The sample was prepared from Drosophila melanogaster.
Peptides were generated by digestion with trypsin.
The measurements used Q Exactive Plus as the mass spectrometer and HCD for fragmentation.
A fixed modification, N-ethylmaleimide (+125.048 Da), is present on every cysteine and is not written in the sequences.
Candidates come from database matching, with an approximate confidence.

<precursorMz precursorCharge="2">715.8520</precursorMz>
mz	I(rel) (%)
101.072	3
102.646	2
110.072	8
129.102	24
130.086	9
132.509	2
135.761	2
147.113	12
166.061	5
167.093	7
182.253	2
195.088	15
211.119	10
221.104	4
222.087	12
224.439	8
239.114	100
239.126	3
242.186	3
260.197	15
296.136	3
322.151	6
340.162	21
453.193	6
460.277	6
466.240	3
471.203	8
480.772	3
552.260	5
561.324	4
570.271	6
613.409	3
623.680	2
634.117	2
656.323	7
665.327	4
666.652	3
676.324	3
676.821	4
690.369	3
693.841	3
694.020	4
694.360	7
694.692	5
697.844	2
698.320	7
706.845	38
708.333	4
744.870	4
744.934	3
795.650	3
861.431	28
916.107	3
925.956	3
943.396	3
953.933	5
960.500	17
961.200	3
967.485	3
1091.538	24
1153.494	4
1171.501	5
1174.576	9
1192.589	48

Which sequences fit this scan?
THTMVGNETAELK
Probability correct: 0.99

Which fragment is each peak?
147.113 -> y_1 | 260.197 -> y_2 | 460.277 -> y_4 | 561.324 -> y_5 | 690.369 -> y_6 | 861.431 -> y_8 | 960.500 -> y_9 | 1091.538 -> y_10 | 1192.589 -> y_11 | 665.327 -> y_12²⁺ | 239.114 -> b_2 | 340.162 -> b_3 | 471.203 -> b_4 | 570.271 -> b_5 | 1171.501 -> b_11 | 129.102 -> y_1-H2O | 130.086 -> y_1-NH3 | 242.186 -> y_2-H2O | 1174.576 -> y_11-H2O | 656.323 -> y_12-H2O²⁺ | 221.104 -> b_2-H2O | 322.151 -> b_3-H2O | 453.193 -> b_4-H2O | 552.260 -> b_5-H2O | 1153.494 -> b_11-H2O | 211.119 -> a_2 | 706.845 -> prec-H2O²⁺ | 110.072 -> imm(H)